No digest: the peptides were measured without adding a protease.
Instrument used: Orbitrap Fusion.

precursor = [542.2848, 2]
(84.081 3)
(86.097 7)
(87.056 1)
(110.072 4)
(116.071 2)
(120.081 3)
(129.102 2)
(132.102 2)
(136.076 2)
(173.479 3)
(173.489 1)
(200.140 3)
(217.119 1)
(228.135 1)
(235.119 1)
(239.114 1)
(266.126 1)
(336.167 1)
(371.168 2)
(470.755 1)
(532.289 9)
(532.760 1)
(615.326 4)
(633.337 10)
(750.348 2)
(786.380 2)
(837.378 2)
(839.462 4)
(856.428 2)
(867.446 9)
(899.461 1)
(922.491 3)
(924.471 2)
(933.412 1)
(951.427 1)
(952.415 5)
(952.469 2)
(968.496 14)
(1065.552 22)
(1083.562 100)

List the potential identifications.
RLFDTPHTP
Confidence in the match: high, 99%
Lower-ranked matches: none found

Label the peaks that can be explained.
1083.562 precursor+, 968.496 b(8)+, 633.337 b(5)+, 532.289 b(4)+, 867.446 b(7)+, 86.097 Imm-L/I, 615.326 b(5)-H2O+, 110.072 Imm-H, 120.081 Imm-F, 116.071 y(1)+, 336.167 y(3)-H2O+, 217.119 y(2)+

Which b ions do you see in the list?
b4, b5, b7 and b8.

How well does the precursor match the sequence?
With a calculated m/z of 542.2827, the error comes to +3.8 ppm.